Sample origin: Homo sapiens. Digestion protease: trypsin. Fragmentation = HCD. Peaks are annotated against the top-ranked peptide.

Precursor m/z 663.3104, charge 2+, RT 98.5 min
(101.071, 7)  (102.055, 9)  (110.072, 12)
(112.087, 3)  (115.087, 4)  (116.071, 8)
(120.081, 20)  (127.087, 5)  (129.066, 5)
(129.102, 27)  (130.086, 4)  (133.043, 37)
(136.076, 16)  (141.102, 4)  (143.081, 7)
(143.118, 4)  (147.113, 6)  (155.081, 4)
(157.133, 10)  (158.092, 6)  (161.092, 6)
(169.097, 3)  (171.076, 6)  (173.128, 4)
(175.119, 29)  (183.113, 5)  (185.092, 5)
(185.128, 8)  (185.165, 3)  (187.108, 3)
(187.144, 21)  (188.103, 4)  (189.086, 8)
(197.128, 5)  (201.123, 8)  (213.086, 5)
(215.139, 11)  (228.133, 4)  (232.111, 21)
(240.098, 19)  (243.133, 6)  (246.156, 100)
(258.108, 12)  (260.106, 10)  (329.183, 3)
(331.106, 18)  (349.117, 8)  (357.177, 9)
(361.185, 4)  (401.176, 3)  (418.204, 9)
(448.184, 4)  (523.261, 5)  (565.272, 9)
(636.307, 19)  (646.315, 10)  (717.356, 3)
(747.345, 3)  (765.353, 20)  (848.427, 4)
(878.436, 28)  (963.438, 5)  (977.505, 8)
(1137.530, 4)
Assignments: 175.119 [y1]; 246.156 [y2]; 361.185 [y3]; 418.204 [y4]; 565.272 [y5]; 636.307 [y6]; 765.353 [y7]; 878.436 [y8]; 977.505 [y9]; 1137.530 [y10]; 189.086 [b2]; 349.117 [b3]; 448.184 [b4]; 158.092 [y1-NH3]; 401.176 [y4-NH3]; 747.345 [y7-H2O]; 171.076 [b2-H2O]; 331.106 [b3-H2O]; 161.092 [a2]; 215.139 [internal LE-CO]; 232.111 [internal C[Carbamidomethyl]V-CO]; 243.133 [internal LE]; 260.106 [internal C[Carbamidomethyl]V]; 102.055 [immonium E]; 112.087 [immonium R-NH3]; 120.081 [immonium F]; 133.043 [immonium C(cam)]
Peptide matches:
1. STC[Carbamidomethyl]VLEAFGN[Deamidated]AR: high, 99%
Mods: carbamidomethylation on C3 and deamidation on N10
Formula: C55H88N16O20S
Calculated monoisotopic mass: 1324.6082 Da
Backbone bonds with an ion: 10 of 11
Species: Homo sapiens
Neutral mass: 1324.606 Da
Order taken from the database: S1-T2